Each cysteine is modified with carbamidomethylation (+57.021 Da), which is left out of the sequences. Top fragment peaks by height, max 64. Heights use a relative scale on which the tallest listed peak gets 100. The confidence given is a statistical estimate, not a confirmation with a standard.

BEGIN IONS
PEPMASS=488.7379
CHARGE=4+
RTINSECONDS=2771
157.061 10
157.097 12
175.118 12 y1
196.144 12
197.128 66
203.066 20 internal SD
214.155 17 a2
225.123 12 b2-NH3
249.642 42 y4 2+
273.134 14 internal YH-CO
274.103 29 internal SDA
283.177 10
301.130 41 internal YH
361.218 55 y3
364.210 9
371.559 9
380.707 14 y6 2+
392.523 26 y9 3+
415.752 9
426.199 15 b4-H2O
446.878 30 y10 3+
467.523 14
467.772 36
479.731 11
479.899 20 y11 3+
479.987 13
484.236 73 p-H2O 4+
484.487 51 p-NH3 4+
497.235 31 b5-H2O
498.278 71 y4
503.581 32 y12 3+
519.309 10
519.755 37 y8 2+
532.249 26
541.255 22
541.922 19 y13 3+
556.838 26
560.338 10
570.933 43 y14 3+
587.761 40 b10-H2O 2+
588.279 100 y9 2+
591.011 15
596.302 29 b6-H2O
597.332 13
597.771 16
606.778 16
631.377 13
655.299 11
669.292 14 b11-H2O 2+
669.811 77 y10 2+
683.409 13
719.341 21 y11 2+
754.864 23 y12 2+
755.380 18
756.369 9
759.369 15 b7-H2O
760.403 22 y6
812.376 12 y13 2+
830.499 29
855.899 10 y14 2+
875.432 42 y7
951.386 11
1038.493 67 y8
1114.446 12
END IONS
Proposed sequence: QLSDAVYHYDYVHSVR
Match confidence: 0.99
Not ruled out: n/a
Modified residues: none
Precursor error: +0.0 ppm
Backbone bonds with an ion: 12 of 15
Protein match: Nebulin (Neb, A0A571BF58)
Residues: 5632-5647
Protein's organism: Mus musculus
Stretches of unproven order: Q1-L2, Y11-V12, S14-V15

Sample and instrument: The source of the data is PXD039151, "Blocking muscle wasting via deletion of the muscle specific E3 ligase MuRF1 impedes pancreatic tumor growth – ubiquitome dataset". Biological source: Mus musculus. The study asks whether the muscle-specific E3 ubiquitin ligase MuRF1 is required for muscle wasting caused by pancreatic cancer. Wild-type and MuRF1 knockout mice received orthotopic KPC pancreatic tumor cells or saline (sham), and tibialis anterior muscles were collected over tumor progression. This dataset covers the ubiquitinome, measured on pooled muscle samples per group. The enzyme used for digestion was trypsin. Acquisition details: instrument Orbitrap Fusion Lumos, fragmentation HCD.